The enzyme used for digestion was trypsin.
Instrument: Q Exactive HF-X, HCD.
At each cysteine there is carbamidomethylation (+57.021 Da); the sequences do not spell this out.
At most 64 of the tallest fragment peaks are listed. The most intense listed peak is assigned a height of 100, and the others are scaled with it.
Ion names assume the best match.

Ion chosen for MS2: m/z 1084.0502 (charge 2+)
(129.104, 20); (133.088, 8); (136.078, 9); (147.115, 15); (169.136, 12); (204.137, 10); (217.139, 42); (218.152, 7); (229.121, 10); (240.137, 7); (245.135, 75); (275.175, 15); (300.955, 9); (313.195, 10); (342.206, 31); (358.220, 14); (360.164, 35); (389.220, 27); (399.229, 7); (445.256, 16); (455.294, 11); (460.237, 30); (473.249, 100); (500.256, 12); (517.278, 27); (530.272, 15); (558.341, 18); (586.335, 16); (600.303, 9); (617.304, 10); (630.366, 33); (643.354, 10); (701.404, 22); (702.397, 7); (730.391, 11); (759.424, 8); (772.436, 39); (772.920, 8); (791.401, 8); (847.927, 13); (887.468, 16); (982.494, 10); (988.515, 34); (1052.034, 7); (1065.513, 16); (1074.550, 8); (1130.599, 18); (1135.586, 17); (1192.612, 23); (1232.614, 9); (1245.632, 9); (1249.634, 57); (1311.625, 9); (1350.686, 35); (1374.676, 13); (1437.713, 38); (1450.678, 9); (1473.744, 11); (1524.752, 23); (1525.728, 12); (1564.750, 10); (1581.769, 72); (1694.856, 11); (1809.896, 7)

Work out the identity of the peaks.
y1-H2O = 129.10, y1 = 147.12, a2 = 217.14, y2 = 218.15, internal LD = 229.12, b2 = 245.14, y3 = 275.18, internal LDI = 342.21, b3 = 358.22, internal MLD = 360.16, y4 = 389.22, internal LDIG = 399.23, a4 = 445.26, b4 = 473.25, y5-NH3 = 500.26, y5 = 517.28, a5 = 558.34, b5 = 586.34, y6 = 630.37, b6 = 643.35, y7 = 701.40, a7 = 702.40, b7 = 730.39, y8 = 772.44, y18²⁺ = 847.93, y9 = 887.47, y10 = 988.52, y11 = 1135.59, y12 = 1192.61, y13-NH3 = 1232.61, y13 = 1249.63, y14 = 1350.69, y15 = 1437.71, y16 = 1524.75, y17-NH3 = 1564.75, y17 = 1581.77, y18 = 1694.86, y19 = 1809.90

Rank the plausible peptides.
IMLDIGSSTGGFTDAALQNGAK
Confidence: 99%

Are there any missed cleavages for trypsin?
It has none.

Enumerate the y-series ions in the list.
y1, y2, y3, y4, y5, y6, y7, y8, y9, y10, y11, y12, y13, y14, y15, y16, y17, y18 and y19.